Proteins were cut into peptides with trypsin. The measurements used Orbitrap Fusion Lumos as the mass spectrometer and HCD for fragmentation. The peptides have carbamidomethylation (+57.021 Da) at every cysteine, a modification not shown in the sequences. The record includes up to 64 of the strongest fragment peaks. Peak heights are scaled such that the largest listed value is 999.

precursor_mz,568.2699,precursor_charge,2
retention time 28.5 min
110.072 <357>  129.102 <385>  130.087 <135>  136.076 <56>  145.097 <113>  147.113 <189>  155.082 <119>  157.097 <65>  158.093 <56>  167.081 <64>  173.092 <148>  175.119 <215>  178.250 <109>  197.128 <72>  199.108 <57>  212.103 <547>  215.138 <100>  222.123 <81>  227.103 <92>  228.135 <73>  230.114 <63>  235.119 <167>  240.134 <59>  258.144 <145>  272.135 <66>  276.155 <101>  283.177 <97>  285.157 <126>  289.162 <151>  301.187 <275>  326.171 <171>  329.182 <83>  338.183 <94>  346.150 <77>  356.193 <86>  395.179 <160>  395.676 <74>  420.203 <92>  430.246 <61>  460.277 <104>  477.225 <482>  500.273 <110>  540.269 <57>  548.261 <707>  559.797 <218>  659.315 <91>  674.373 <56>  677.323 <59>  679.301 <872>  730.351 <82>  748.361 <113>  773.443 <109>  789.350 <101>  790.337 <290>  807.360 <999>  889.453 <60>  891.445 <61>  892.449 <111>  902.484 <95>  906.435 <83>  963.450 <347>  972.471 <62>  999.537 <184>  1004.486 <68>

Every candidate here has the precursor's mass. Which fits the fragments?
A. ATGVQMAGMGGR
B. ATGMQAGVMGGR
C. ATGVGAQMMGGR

A.

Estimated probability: 99%
Interpreted peaks:
| m/z | ion |
|---|---|
| 129.102 | int(GV-CO) |
| 145.097 | a2 |
| 155.082 | b2-H2O |
| 157.097 | int(GV) |
| 158.093 | y1-NH3 |
| 173.092 | b2 |
| 175.119 | y1 |
| 212.103 | b3-H2O |
| 228.135 | int(VQ) |
| 230.114 | b3 |
| 240.134 | int(TGV-H2O) |
| 258.144 | int(TGV) |
| 272.135 | y3-NH3 |
| 285.157 | int(GVQ) |
| 289.162 | y3 |
| 301.187 | a4 |
| 329.182 | b4 |
| 420.203 | y4 |
| 477.225 | y5 |
| 548.261 | y6 |
| 659.315 | b7 |
| 679.301 | y7 |
| 790.337 | y8-NH3 |
| 807.360 | y8 |
| 906.435 | y9 |
| 963.450 | y10 |
Probable co-eluting peptide: HPEVVDALEK [z=2] - y1 147.113, b2 235.119, y2 276.155, y4 460.277, y6 674.373, b6 677.323, b7 748.361, y7 773.443, y8 902.484, y9 999.537